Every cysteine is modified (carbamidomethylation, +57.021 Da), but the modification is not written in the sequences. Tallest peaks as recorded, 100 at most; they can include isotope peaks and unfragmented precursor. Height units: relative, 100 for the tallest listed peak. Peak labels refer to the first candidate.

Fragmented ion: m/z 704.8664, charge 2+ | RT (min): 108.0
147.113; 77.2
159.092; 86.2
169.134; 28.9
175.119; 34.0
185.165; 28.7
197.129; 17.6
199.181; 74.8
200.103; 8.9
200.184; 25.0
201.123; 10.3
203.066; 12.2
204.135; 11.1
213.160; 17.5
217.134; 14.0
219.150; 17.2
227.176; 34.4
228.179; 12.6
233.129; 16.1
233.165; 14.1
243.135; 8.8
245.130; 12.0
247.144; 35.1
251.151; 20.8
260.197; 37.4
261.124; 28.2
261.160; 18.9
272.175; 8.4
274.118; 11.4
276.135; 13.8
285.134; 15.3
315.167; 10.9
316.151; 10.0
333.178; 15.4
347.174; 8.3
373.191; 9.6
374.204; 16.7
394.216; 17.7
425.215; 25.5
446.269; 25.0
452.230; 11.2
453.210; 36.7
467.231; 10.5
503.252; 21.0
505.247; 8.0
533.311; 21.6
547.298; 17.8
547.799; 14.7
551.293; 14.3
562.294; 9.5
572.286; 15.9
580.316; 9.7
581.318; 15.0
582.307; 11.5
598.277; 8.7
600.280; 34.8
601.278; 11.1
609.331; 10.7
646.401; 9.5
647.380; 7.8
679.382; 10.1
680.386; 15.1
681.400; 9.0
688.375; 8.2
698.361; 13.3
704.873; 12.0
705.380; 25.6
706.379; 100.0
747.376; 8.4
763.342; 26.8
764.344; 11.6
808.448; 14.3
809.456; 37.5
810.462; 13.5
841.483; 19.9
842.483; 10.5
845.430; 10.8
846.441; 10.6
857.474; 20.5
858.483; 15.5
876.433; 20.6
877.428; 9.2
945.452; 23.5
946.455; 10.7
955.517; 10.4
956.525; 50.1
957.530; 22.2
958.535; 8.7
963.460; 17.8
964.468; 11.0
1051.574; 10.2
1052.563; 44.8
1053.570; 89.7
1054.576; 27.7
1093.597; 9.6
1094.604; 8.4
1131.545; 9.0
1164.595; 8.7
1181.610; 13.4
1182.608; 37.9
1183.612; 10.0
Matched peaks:
m/z 147.11: y1
m/z 159.09: immonium W
m/z 203.07: b2
m/z 260.20: y2
m/z 316.15: b3
m/z 425.22: a4
m/z 453.21: b4
m/z 533.31: y4
m/z 547.30: y8++
m/z 547.80: y8++ M+1
m/z 572.29: a5
m/z 600.28: b5
m/z 601.28: b5 M+1
m/z 646.40: y5
m/z 704.87: prec++
m/z 763.34: b6
m/z 764.34: b6 M+1
m/z 809.46: y6
m/z 810.46: y6 M+1
m/z 876.43: b7
m/z 945.45: b8-H2O
m/z 946.46: b8-H2O M+1
m/z 956.53: y7
m/z 957.53: y7 M+1
m/z 958.54: y7 M+2
m/z 963.46: b8
m/z 964.47: b8 M+1
m/z 1093.60: y8
m/z 1094.60: y8 M+1
Top candidate: SDLHFYLSWLK
Probability: 99%
Mods: none; Calculated mass: 1407.7187 Da; Precursor mass error: -0.3 ppm; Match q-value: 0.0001; Source protein: ATPase V1 complex subunit H C-terminal domain-containing protein (733031, A0A8R2M4V1); Position in protein: 167-177

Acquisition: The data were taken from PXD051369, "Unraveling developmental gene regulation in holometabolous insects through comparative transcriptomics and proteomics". The sample analysed here came from Bombyx mori. Conditions of this sample: material: whole animal; time: egg, freshly laid (white); stage: egg. Digestion enzyme: trypsin. Instrument: Orbitrap Exploris 480, HCD.